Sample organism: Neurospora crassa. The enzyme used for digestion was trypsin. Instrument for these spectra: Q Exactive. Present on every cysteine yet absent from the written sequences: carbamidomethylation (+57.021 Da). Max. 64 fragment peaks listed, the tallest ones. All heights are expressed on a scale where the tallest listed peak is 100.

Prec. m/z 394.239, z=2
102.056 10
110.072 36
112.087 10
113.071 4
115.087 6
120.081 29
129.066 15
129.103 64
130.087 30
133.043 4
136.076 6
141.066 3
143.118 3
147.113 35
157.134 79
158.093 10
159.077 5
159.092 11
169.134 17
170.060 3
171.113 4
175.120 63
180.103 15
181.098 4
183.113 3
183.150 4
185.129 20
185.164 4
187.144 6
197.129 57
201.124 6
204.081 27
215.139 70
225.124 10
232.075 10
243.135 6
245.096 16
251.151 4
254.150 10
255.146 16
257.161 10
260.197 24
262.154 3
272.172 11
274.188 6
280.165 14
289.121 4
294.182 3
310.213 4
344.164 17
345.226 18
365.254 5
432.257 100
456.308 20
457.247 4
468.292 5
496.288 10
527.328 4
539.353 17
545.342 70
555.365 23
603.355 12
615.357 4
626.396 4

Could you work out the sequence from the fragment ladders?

The precursor is at m/z 394.239, its charge is 2+, and its neutral mass is 786.463 Da.

In the y series, reading runs from the C-terminus and begins at water plus a proton (19.018):
y1 175.120: +156.102 = R
y2 274.188: +99.068 = V
y3 345.226: +71.038 = A
y4 432.257: +87.031 = S
y5 545.342: +113.085 = L/I
Final y -> MH+: 242.13 = maybe E + L/I, or K + N; order not shown

The steps fix [gap 242.13]LSAVR, where a mass stands for residues that they leave open. Each L may be isoleucine.

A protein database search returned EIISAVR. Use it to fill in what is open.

The gap of 242.13 is EI, calculated 242.127.
Calculated mass 786.460 Da; observed 786.463 Da.

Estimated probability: 99%
Interpreted peaks: y1 (175.120), y2 (274.188), y3 (345.226), y4 (432.257), y5 (545.342), b2 (243.135), y1-NH3 (158.093), y2-NH3 (257.161), y5-H2O (527.328), b2-H2O (225.124), a1 (102.056), a2 (215.139), immonium R-NH3 (112.087)